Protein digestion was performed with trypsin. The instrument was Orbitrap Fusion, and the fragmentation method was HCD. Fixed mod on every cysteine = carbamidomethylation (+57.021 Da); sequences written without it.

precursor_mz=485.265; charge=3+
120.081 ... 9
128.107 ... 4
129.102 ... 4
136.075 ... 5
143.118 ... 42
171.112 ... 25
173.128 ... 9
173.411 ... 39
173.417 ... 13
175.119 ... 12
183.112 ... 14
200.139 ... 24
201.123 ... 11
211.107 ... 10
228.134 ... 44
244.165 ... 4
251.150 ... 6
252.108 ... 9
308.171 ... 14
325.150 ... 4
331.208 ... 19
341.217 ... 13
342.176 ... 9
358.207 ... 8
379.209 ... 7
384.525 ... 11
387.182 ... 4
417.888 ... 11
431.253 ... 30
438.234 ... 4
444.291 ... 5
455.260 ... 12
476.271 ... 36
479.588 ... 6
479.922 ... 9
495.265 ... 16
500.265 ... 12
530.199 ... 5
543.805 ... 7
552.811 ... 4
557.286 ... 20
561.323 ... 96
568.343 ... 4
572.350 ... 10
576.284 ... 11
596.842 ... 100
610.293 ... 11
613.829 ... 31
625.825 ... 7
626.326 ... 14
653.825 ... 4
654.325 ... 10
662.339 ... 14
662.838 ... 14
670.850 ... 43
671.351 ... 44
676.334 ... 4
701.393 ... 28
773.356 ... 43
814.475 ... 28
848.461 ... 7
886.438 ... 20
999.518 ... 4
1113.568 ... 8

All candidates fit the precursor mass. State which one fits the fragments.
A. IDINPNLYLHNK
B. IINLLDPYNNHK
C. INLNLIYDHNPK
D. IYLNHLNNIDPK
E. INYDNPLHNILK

Choice C (INLNLIYDHNPK). Match counts for b and y ions: 1 for A, 4 for B, 17 for C, 2 for D and 4 for E.

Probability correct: 99%
Interpreted peaks: {"244.165": "y2+", "358.207": "y3+", "495.265": "y4+", "610.293": "y5+", "773.356": "y6+", "387.182": "y6++", "886.438": "y7+", "999.518": "y8+", "500.265": "y8++", "1113.568": "y9+", "557.286": "y9++", "613.829": "y10++", "670.850": "y11++", "228.134": "b2+", "341.217": "b3+", "455.260": "b4+", "568.343": "b5+", "129.102": "y1-H2O+", "662.339": "y11-NH3++", "211.107": "b2-NH3+", "438.234": "b4-NH3+", "200.139": "a2+", "479.588": "parent-NH3+++", "342.176": "int(NLN)", "530.199": "int(YDHN)", "136.075": "imm(Y)", "479.922": "parent-NH3+++ 13C", "662.838": "y11-NH3++ 13C", "671.351": "y11++ 13C"}